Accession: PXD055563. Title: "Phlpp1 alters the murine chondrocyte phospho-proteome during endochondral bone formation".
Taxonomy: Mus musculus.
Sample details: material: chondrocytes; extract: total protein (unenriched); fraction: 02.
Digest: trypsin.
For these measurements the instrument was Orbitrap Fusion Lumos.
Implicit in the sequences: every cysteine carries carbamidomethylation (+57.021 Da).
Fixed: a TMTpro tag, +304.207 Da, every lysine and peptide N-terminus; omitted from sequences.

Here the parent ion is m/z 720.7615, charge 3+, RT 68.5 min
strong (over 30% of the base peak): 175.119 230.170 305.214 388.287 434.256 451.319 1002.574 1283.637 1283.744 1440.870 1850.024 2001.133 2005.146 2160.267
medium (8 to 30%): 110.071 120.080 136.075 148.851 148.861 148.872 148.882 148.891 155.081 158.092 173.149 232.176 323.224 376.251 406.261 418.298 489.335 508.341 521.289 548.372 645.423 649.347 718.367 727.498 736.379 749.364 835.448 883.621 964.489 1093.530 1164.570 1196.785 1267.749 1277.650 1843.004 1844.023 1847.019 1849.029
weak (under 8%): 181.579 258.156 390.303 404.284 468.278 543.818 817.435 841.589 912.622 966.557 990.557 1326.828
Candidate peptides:
  ESQSVEEALKK - confident
Modifications: only the fixed ones
Theoretical neutral mass: 2159.2619 Da
Explained intensity: 30%
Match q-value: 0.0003
Measured neutral mass: 2159.263 Da
Ions assigned: intact tag 305.21, a1 406.26, b1 434.26, y1 451.32, b2 521.29, b3 649.35, b4-18 718.37, b4 736.38, b5-18 817.44, b5 835.45, y2 883.62, b6 964.49, b7 1093.53, b8 1164.57, y5 1196.79, b9 1277.65, prec 2160.27